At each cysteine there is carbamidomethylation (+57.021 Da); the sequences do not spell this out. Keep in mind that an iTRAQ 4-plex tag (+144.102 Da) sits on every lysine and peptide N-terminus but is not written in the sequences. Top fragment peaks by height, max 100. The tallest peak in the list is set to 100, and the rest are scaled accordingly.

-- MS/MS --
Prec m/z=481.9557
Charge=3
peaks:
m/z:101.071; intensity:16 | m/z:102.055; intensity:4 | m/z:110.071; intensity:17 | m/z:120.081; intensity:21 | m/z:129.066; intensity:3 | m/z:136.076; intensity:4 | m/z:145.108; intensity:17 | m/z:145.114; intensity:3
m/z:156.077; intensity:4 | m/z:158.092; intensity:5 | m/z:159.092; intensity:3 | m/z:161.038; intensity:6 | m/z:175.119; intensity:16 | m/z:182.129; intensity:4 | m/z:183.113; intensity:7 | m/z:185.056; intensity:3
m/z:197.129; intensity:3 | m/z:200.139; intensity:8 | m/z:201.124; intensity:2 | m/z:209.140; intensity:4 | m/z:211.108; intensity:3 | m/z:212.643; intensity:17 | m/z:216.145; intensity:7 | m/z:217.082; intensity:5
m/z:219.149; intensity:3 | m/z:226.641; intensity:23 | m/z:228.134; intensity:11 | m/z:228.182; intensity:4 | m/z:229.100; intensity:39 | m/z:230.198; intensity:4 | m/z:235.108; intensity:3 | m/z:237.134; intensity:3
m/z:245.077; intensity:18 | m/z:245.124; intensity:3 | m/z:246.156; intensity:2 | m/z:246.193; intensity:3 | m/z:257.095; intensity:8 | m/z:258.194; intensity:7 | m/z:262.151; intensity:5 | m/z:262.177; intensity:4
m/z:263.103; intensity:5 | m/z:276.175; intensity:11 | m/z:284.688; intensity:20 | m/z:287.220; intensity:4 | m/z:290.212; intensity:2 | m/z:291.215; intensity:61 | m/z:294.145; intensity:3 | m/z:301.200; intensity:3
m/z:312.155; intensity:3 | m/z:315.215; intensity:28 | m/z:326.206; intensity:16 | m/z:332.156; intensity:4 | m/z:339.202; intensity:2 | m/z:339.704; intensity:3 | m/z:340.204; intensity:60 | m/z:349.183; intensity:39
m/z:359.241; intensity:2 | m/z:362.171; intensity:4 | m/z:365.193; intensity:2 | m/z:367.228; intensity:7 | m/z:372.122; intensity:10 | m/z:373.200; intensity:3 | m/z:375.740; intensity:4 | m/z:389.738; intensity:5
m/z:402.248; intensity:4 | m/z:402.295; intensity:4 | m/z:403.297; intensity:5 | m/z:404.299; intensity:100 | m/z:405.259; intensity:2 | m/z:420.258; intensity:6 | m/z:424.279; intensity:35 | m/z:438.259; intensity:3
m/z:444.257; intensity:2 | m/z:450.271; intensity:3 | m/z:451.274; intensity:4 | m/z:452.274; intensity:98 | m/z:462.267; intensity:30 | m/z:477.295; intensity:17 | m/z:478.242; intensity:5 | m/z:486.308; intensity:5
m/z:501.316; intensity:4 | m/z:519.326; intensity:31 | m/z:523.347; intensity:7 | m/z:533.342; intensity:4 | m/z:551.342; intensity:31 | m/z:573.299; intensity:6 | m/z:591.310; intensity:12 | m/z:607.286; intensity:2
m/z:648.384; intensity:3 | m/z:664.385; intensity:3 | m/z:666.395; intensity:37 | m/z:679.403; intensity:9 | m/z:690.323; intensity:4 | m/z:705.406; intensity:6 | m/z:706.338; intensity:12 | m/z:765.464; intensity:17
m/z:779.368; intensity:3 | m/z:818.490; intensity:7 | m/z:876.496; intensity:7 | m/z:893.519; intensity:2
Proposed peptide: AVHVQVFDLK, probability 99%
Calculated mass: 1442.8489 Da | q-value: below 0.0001 | Measured neutral mass: 1442.845 Da
Peak annotations:
404.299  y2
452.274  b3
291.215  y1
340.204  b5(2+)
666.395  y4
424.279  a3
519.326  y3
551.342  b4
315.215  b2
226.641  b3(2+)
120.081  imm. F
145.108  tag ion
765.464  y5
110.071  imm. H
101.071  imm. Q
228.134  internal VQ
276.175  b4(2+)
679.403  b5
200.139  internal VQ-CO
216.145  b1
876.496  y6-NH3
523.347  a4
389.738  b6(2+)
263.103  internal FD
501.316  y3-H2O
209.140  internal VH-CO
287.220  a2
362.171  internal VFD
438.259  y6-H2O(2+)
237.134  internal VH
648.384  y4-H2O
235.108  internal FD-CO
365.193  internal HVQ
893.519  y6

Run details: Taxon: Mus musculus. Experimental condition: material: sperm; itraq mix: Cmtm4 knockout and wild type. Proteins were digested with trypsin. Instrument: Q Exactive.